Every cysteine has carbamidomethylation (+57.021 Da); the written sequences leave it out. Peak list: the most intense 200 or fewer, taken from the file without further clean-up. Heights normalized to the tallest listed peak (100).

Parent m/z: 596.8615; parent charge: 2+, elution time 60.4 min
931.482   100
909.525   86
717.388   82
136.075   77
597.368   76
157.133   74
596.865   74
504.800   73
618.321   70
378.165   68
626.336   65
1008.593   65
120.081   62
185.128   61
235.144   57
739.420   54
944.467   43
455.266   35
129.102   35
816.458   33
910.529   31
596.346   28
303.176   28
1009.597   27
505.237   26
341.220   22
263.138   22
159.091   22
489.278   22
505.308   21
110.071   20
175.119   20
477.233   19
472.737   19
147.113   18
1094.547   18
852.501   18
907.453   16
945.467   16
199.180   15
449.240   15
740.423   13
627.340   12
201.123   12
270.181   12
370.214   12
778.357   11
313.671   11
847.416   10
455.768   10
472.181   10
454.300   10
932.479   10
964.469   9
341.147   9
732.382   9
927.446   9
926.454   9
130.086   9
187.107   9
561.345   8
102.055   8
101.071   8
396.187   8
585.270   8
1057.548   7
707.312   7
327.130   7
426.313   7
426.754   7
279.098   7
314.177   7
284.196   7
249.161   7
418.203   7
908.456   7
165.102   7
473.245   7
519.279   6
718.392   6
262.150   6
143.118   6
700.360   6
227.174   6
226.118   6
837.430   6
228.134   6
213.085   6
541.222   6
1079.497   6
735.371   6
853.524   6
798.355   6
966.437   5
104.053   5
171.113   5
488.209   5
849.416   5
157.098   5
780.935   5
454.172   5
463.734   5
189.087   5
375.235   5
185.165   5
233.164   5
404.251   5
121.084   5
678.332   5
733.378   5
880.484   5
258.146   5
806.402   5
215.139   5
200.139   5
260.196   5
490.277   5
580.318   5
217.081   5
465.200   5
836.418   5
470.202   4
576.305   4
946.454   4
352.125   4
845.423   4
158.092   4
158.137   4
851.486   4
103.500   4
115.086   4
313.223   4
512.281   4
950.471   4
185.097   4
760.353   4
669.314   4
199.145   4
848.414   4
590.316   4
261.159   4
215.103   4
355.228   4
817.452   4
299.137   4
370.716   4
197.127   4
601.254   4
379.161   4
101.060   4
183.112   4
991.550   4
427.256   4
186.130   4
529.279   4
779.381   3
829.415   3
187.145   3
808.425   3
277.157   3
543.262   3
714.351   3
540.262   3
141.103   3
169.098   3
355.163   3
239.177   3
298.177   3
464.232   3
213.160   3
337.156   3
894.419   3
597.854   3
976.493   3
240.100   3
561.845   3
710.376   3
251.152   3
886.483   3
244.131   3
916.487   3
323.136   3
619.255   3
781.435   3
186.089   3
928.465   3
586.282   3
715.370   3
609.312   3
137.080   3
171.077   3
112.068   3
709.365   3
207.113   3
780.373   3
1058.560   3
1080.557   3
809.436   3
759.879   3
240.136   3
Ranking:
- AIVGLLHNISR, almost certain, 99%
Molecular formula: C53H93N17O14; Calculated mass: 1191.7088 Da; Matched intensity: 38%; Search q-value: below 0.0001
Peak assignments: 110.07 immonium H, 157.13 a2, 158.09 y1-NH3, 158.14 a2 13C, 175.12 y1, 185.13 b2, 186.13 b2 13C, 262.15 y2, 270.18 internal IVG, 284.20 b3, 313.22 a4, 313.67 y5 2+, 341.22 b4, 370.21 y6 2+, 370.72 y6 2+ 13C, 375.24 y3, 426.75 y7 2+, 427.26 y7 2+ 13C, 454.30 b5, 455.27 y8 2+, 455.77 y8 2+ 13C, 489.28 y4, 490.28 y4 13C, 504.80 y9 2+, 561.35 y10 2+, 561.85 y10 2+ 13C, 596.87 prec 2+, 597.37 prec 2+ 13C, 609.31 y5-NH3, 626.34 y5, 627.34 y5 13C, 739.42 y6, 740.42 y6 13C, 852.50 y7, 909.53 y8, 910.53 y8 13C, 1008.59 y9, 1009.60 y9 13C
Likely also present: VYDVVISDGAR (2+, m/z 597.31): 263.14 b2, 303.18 y3, 378.17 b3, 418.20 y4, 477.23 b4, 505.24 y5, 576.31 b5, 618.32 y6, 717.39 y7, 816.46 y8, 931.48 y9, 1094.55 y10

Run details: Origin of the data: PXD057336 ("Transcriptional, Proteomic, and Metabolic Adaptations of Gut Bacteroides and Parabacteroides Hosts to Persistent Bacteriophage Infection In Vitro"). Digestion: trypsin. Spectra were recorded on Orbitrap Exploris 480 using HCD fragmentation.